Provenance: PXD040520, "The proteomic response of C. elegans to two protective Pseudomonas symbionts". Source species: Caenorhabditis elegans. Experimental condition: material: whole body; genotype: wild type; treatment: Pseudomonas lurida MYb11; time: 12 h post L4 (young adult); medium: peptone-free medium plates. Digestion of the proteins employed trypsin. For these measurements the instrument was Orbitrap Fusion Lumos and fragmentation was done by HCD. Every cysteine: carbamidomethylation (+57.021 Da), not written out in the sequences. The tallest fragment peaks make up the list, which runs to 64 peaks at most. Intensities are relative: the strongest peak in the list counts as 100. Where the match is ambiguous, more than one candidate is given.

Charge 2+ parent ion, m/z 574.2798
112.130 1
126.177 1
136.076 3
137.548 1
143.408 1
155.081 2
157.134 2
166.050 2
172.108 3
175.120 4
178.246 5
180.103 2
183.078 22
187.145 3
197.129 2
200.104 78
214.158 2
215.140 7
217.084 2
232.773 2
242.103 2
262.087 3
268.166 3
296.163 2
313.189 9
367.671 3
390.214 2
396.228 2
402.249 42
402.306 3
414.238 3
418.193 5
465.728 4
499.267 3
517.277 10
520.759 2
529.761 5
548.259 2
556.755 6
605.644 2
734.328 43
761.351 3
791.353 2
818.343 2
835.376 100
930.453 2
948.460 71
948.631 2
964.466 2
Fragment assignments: y1 +R at 175.120 | y4 +GGI at 402.249 | y5 +N(+0.98) at 517.277 | y7 +CG at 734.328 | y7(2+) at 367.671 | y8 +T at 835.376 | y8(2+) at 418.193 | y9 +I at 948.460 | b2 +AQ at 200.104 | b3 +I at 313.189 | b4 +T at 414.238 | y8-17 at 818.343 | y9-18 at 930.453 | y9-18(2+) at 465.728 | y10-18(2+) at 529.761 | b2-17 at 183.078 | b3-17 at 296.163 | b4-18 at 396.228 | a2 at 172.108 | IT-28 internal at 187.145 | IT-18 internal at 197.129 | IT internal at 215.140 | TC internal at 262.087
Best match: AQITCGN(+0.98)GGIR (prob. 99%)
Modified residues: deamidation on N7; Chemical formula: C45H78N16O17S; Monoisotopic mass: 1146.5452 Da; Mass error: -0.1 ppm; Taxon: Caenorhabditis elegans; Stretches of unproven order: A1-Q2, C5-G6, G8-I10